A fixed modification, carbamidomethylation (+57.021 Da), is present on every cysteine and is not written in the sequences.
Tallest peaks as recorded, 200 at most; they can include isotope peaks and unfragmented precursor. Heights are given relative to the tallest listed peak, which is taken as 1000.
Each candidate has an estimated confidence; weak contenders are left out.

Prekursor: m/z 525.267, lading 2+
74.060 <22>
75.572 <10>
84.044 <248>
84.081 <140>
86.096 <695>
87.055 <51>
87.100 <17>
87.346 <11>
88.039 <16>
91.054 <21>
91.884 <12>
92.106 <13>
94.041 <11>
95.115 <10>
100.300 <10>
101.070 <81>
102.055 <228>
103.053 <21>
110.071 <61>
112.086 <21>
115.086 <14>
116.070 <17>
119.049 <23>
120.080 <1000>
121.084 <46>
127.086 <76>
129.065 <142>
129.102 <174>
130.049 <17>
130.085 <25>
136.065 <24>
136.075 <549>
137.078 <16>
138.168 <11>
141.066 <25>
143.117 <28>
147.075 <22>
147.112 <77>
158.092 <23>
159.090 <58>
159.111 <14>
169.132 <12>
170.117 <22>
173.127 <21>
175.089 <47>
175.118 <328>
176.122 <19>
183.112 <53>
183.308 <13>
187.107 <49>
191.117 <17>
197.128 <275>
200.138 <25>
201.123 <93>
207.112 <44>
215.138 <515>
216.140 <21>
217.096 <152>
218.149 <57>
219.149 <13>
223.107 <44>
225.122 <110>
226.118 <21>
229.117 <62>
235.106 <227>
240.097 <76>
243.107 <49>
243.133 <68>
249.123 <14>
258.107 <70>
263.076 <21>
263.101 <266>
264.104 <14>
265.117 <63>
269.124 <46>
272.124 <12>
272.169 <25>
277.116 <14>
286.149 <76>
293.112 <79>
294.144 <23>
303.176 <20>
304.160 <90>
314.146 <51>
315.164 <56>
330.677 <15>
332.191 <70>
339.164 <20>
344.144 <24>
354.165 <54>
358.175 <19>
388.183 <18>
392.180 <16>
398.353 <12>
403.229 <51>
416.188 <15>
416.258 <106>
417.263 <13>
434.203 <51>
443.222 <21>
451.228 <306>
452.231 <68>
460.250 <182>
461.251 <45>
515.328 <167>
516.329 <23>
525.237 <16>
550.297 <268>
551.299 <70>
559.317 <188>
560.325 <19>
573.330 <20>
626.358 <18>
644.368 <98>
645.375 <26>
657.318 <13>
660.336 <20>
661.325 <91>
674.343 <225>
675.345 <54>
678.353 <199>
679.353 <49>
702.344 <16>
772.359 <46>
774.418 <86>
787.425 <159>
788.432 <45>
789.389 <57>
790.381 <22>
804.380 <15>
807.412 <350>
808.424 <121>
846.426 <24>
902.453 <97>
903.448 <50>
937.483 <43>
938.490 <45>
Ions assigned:
84.081: K-NH3 immonium
86.096: L/I immonium
87.055: N immonium
87.100: L/I immonium 13C
88.039: D immonium
120.080: F immonium
121.084: F immonium 13C
129.102: y1-H2O+
130.085: y1-NH3+
147.112: y1+
200.138: y2-H2O+
201.123: y2-NH3+
218.149: y2+
235.106: a2+
243.107: internal GAN
263.101: b2+
264.104: b2+ 13C
272.124: internal DVG
314.146: internal GANA
315.164: y3-NH3+
332.191: y3+
344.144: internal DLD
358.175: b3-H2O+
403.229: y4+
443.222: y5-NH3+
460.250: y5+
461.251: y5+ 13C
559.317: y6+
560.325: y6+ 13C
657.318: y7-NH3+
674.343: y7+
675.345: y7+ 13C
787.425: y8+
788.432: y8+ 13C
902.453: y9+
Matches: {"FDLDVGANAK": "very high, 99%"}
Monoisotopic mass: 1048.5189 Da | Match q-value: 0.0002 | Protein match: Dolichyl-diphosphooligosaccharide--protein glycosyltransferase subunit 2 (MEDL_56107, A0A8S3UP20)

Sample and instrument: Source organism: Mytilus edulis. The sample: material: digestive gland mitochondria; extract: phosphoprotein enrichment; treatment: hypoxia-reoxygenation (10 min anoxia, 15 min reoxygenation). Digestion protease: trypsin. Instrument: Q Exactive.